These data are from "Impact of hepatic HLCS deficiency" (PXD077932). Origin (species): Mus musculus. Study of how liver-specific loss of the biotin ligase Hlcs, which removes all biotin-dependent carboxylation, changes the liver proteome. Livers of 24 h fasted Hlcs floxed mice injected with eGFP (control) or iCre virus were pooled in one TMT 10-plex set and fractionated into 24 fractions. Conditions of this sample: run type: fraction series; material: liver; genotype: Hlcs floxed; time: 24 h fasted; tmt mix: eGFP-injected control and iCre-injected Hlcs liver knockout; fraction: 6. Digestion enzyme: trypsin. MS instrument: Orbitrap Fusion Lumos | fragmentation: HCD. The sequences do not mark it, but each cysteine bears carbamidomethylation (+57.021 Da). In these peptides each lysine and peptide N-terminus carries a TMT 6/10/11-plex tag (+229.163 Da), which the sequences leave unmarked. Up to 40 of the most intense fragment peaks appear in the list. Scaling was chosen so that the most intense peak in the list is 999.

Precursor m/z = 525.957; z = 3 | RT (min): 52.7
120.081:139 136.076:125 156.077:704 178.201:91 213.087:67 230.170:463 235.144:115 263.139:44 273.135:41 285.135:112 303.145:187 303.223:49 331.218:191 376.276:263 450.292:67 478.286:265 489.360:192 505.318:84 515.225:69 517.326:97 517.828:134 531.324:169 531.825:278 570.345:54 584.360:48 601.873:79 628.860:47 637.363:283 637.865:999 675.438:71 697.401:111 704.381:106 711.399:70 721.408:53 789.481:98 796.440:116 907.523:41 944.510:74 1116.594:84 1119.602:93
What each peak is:
  156.08 y1
  303.15 y2
  515.23 y4
  331.22 b1
  478.29 b2
  704.38 b4
  531.32 b5^2+
  637.36 b7^2+
  285.14 y2-H2O
  303.22 a1
  450.29 a2
  570.35 internal KPD
  584.36 internal PEK
  796.44 internal PEKPD
  120.08 imm(F)
  230.17 tag ion
Top hit: TFPEKPDFH, confident, 99%
PTMs: only the fixed ones; Molecular formula: C69[13C]8H112N14[15N]2O19; Intensity explained: 47%; Bonds covered: 6 of 8; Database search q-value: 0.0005; From protein: Adenosine kinase (Adk, P55264); Protein positions: 353-361; Measured neutral mass: 1574.849 Da; Specificity: one end was not made by the enzyme; Residues the ladder does not order: P3-E4, P6-D7